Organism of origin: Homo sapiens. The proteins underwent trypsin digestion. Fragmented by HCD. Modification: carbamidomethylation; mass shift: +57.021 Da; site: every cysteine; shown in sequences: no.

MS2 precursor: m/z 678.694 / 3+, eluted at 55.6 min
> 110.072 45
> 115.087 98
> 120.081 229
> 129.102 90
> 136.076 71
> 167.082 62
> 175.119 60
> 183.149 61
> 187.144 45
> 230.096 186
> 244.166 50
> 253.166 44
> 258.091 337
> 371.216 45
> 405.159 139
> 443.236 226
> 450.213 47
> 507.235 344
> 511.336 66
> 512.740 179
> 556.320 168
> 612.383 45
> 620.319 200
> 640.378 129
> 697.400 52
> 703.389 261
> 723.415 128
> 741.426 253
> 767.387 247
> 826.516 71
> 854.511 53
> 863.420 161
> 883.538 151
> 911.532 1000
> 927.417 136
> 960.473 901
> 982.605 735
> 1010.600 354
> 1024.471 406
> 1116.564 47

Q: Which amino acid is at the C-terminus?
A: R, arginine.

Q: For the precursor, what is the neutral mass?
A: Applying (m/z − 1.00728) × 3 yields 2033.060 Da.

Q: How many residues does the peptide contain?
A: 19 residues.

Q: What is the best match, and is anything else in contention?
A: LRAAVETLGVPCFLGGM(+15.99)AR
Estimated probability: 99%

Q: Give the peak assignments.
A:
175.119  y1+
450.213  y4+
507.235  y5+
620.319  y6+
767.387  y7+
927.417  y8+
1024.471  y9+
512.740  y9++
511.336  b5+
640.378  b6+
741.426  b7+
371.216  b7++
854.511  b8+
911.532  b9+
1010.600  b10+
443.236  y5-CH4SO+
556.320  y6-CH4SO+
703.389  y7-CH4SO+
863.420  y8-CH4SO+
960.473  y9-CH4SO+
1116.564  y11-CH4SO+
253.166  b2-NH3+
723.415  b7-H2O+
612.383  a6+
826.516  a8+
883.538  a9+
982.605  a10+
230.096  internal PC-CO
258.091  internal PC
405.159  internal PCF
120.081  F immonium

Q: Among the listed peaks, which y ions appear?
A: y1, y4, y5, y6, y7, y8 and y9.

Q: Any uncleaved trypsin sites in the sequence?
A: 1 missed: after R2.